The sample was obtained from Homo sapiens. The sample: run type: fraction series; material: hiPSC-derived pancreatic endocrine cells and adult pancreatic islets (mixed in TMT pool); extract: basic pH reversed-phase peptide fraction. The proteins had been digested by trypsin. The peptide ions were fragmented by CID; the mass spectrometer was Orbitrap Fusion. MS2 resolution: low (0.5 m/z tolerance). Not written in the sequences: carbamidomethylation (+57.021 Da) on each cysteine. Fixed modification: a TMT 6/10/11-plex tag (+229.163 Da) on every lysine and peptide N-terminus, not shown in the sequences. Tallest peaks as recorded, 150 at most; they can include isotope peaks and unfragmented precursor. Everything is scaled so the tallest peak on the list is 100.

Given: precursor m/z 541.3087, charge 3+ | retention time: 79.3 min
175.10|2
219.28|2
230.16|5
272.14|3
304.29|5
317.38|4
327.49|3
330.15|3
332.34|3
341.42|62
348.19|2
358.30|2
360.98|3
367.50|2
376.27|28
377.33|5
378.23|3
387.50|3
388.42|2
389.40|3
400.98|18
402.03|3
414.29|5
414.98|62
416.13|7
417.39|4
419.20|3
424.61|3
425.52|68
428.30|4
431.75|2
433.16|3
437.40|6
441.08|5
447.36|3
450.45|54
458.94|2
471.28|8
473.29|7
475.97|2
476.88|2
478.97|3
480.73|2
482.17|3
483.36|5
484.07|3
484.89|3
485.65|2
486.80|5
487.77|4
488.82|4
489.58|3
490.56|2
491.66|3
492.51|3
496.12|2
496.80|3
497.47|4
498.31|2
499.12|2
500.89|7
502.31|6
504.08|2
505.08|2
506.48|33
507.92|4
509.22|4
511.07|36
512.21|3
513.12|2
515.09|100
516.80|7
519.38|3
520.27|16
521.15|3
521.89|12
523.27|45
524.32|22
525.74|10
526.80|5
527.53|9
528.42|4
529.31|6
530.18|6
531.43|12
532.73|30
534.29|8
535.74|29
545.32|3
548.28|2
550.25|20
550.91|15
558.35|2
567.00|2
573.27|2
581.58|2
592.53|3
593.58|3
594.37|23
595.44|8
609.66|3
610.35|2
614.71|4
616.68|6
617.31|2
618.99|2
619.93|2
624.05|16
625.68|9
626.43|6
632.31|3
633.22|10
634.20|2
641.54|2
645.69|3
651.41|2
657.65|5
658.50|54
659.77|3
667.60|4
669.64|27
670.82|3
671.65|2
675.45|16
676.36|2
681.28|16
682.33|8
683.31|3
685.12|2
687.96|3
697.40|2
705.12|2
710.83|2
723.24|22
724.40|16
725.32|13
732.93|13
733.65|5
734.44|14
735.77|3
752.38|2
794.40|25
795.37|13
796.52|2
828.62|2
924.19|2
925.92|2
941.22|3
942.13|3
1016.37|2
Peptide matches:
1) SVQHFAEAFK, very high, 99%
Modified residues: only the fixed ones
Elemental formula: C70[13C]8H118N16[15N]2O19
Calculated monoisotopic mass: 1620.9030 Da
Cleavages seen: 6 of 9
Protein's organism: Homo sapiens
Measured neutral mass: 1620.904 Da
Ions assigned:
341.42 → b4++
376.27 → y1
377.33 → y1 M+1
414.98 → b5++
450.45 → b6++
471.28 → y6++
515.09 → b7++
523.27 → y2
550.25 → b8++
594.37 → y3
595.44 → y3 M+1
624.05 → b9++
681.28 → b4
682.33 → b4 M+1
723.24 → y4
794.40 → y5
795.37 → y5 M+1